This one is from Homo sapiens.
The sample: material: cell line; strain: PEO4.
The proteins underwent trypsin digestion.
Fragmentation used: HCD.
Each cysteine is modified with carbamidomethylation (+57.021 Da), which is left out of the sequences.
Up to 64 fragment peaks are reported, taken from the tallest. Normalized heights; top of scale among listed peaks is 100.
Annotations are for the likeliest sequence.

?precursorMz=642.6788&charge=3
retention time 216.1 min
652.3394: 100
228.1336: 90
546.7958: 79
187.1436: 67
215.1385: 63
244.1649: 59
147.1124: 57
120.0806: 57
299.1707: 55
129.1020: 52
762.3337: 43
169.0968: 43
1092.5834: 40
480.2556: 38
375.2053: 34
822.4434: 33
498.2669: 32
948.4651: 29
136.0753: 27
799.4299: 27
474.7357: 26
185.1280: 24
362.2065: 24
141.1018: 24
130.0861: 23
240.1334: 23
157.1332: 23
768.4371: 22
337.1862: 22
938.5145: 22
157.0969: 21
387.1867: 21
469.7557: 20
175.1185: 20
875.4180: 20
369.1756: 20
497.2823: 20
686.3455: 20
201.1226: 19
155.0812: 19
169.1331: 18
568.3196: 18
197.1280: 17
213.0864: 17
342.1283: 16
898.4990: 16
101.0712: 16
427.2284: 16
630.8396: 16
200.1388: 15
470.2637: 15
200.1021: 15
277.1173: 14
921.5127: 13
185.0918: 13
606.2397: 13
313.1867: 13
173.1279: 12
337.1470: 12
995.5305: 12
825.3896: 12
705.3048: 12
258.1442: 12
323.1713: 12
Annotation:
- y1 +K, 147.1124
- y3 +PM, 375.2053
- y9, 938.5145
- y9++, 469.7557
- y10 +G, 995.5305
- y11 +P, 1092.5834
- y11++, 546.7958
- y13++ +PA, 630.8396
- b2 +(+43.01)-AL, 228.1336
- b3 +A, 299.1707
- b4 +Q, 427.2284
- b5 +A, 498.2669
- y1-H2O, 129.1020
- y1-NH3, 130.0861
- y5-NH3, 568.3196
- b5-H2O, 480.2556
- a2, 200.1388
- int(APA), 240.1334
- int(LAQ), 313.1867
- int(PAPG), 323.1713
- int(APAP), 337.1862
- immonium Q, 101.0712
Likeliest peptide: (+43.01)-ALAQAPAPAPGPAQGPLPMK
Estimated confidence: 0.98
Chemical formula: C86H140N24O24S; Theoretical neutral mass: 1925.0193 Da; Precursor mass error: -2.5 ppm; From protein: Specifically androgen-regulated gene protein (SARG, Q9BW04); Protein positions: 409-428; Species: Homo sapiens; Order taken from the database: A1-L2, P6-A7, P8-A9, P12-L17, P18-M19